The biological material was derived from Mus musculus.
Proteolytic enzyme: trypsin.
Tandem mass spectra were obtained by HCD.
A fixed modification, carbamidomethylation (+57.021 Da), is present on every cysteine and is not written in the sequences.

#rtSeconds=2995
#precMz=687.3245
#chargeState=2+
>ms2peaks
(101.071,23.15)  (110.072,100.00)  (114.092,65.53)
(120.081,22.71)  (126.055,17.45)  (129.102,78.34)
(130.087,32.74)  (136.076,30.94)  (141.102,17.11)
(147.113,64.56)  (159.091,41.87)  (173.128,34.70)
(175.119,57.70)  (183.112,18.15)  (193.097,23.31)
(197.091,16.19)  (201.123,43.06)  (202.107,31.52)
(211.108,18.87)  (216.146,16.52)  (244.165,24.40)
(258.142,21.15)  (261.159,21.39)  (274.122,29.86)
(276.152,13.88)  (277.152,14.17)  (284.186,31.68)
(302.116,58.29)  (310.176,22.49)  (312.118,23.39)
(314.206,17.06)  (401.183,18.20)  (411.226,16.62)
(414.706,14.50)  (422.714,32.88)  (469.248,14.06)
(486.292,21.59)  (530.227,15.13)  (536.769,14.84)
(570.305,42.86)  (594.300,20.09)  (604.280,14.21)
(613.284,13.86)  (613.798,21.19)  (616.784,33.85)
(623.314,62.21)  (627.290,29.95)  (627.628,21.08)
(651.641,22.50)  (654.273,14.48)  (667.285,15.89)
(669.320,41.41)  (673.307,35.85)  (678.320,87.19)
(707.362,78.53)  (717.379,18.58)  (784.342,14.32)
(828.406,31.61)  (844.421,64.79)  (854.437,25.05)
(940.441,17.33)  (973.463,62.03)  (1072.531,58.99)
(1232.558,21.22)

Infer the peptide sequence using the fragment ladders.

Neutral precursor mass: 1372.634 Da, from m/z 687.3245 at charge 2+.

y series, reading in from the C-terminus, initial value water plus a proton (19.018):
y1 175.119: +156.101 = R
y ion 570.305: +395.186 = a gap, left open
y ion 707.362: +137.057 = H
y ion 844.421: +137.059 = H
y ion 973.463: +129.042 = E
y ion 1072.531: +99.068 = V
y ion 1232.558: +160.027 = C(+57.02)
Step from the last y ion to MH+: 141.08 = V with the terminal +42.01

b ions in order from the N-terminus, measured from a proton (1.007):
b2 302.116: +301.109 = a gap, perhaps D + W
b3 401.183: +99.067 = V
b4 530.227: +129.044 = E
b5 667.285: +137.058 = H

Sequence with mass gaps: (ac)-VCVEHH<gap 395.186>R.

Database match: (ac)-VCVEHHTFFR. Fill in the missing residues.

395.186 = TFF (calculated 395.185)
Total: 1372.635 Da calculated, 1372.634 Da from the precursor.

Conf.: good
Matched peaks:
110.072,H immonium
114.092,a1
120.081,F immonium
175.119,y1
274.122,a2
302.116,b2
401.183,b3
422.714,y6++
530.227,b4
536.769,y8++
570.305,y4
616.784,y9++
667.285,b5
678.320,prec-H2O++
707.362,y5
844.421,y6
973.463,y7
1072.531,y8
1232.558,y9